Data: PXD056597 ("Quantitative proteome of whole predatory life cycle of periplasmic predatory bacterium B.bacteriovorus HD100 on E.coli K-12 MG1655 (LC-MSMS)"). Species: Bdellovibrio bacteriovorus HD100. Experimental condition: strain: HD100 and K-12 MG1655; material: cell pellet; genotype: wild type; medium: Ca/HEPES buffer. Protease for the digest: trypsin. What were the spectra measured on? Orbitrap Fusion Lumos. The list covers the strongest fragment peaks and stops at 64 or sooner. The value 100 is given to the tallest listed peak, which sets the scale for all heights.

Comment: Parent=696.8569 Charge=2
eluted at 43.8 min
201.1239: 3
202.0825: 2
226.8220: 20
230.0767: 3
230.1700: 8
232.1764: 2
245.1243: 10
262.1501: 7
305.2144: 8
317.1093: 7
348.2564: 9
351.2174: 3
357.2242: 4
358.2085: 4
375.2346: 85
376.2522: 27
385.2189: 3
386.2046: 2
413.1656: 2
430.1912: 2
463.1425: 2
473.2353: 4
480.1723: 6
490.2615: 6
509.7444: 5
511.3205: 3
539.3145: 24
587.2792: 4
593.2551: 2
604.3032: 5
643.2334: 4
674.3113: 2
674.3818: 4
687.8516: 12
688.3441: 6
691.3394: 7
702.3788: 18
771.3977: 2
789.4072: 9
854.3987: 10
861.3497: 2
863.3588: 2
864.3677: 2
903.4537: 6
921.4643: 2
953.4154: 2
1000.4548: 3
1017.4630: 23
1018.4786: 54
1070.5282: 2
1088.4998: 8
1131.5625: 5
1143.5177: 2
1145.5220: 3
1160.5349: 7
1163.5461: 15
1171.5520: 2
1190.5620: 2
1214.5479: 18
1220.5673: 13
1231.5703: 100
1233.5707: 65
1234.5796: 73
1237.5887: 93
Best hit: (tmtpro)-AYYSNDISR (prob. 0.99)
Modifications: a TMTpro tag on the N-terminus | Error: -1.0 ppm | Matched intensity: 45% | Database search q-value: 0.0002 | Measured neutral mass: 1391.699 Da | Order not shown by the fragments: S8-R9
What each peak is:
201.1239: 3 (int IS)
202.0825: 2 (int SN)
226.8220: 20 (n/a)
230.0767: 3 (int ND)
230.1700: 8 (n/a)
232.1764: 2 (n/a)
245.1243: 10 (y2-NH3+)
262.1501: 7 (y2+)
305.2144: 8 (tag ion)
317.1093: 7 (int SND)
348.2564: 9 (a1+)
351.2174: 3 (n/a)
357.2242: 4 (y3-H2O+)
358.2085: 4 (y3-NH3+)
375.2346: 85 (y3+)
376.2522: 27 (b1+)
385.2189: 3 (n/a)
386.2046: 2 (n/a)
413.1656: 2 (n/a)
430.1912: 2 (int SNDI)
463.1425: 2 (n/a)
473.2353: 4 (y4-NH3+)
480.1723: 6 (int YSND)
490.2615: 6 (y4+)
509.7444: 5 (n/a)
511.3205: 3 (a2+)
539.3145: 24 (b2+)
587.2792: 4 (y5-NH3+)
593.2551: 2 (n/a)
604.3032: 5 (y5+)
643.2334: 4 (n/a)
674.3113: 2 (y6-NH3+)
674.3818: 4 (a3+)
687.8516: 12 (p-H2O++)
688.3441: 6 (p-NH3++)
691.3394: 7 (y6+)
702.3788: 18 (b3+)
771.3977: 2 (b4-H2O+)
789.4072: 9 (b4+)
854.3987: 10 (y7+)
861.3497: 2 (n/a)
863.3588: 2 (n/a)
864.3677: 2 (n/a)
903.4537: 6 (b5+)
921.4643: 2 (n/a)
953.4154: 2 (n/a)
1000.4548: 3 (n/a)
1017.4630: 23 (y8+)
1018.4786: 54 (b6+)
1070.5282: 2 (n/a)
1088.4998: 8 (n/a)
1131.5625: 5 (b7+)
1143.5177: 2 (n/a)
1145.5220: 3 (n/a)
1160.5349: 7 (n/a)
1163.5461: 15 (n/a)
1171.5520: 2 (n/a)
1190.5620: 2 (n/a)
1214.5479: 18 (n/a)
1220.5673: 13 (n/a)
1231.5703: 100 (n/a)
1233.5707: 65 (n/a)
1234.5796: 73 (n/a)
1237.5887: 93 (n/a)